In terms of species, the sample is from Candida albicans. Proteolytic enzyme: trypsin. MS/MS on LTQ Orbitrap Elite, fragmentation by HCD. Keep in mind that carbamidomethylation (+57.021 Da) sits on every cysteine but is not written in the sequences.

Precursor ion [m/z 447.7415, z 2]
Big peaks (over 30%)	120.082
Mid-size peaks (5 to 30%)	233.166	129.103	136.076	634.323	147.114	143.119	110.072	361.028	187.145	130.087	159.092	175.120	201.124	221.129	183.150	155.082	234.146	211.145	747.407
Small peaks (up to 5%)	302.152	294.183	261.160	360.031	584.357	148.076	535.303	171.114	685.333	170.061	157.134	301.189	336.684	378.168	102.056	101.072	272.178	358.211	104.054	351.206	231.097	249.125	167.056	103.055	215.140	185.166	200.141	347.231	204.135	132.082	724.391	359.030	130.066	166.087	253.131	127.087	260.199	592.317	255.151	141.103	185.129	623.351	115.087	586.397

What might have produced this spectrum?
1) FIEFGPGK | secure

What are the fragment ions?
102.056 = imm(E), 120.082 = imm(F), 127.087 = internal GP-CO, 129.103 = y1-H2O, 130.087 = y1-NH3, 147.114 = y1, 155.082 = internal GP, 204.135 = y2, 233.166 = a2, 261.160 = b2, 301.189 = y3, 302.152 = internal FGP, 358.211 = y4, 634.323 = y6, 747.407 = y7

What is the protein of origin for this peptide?
Protein arginine methyltransferase NDUFAF7 (CAALFM_CR07200WA, A0A1D8PTF3), residues 187 to 194.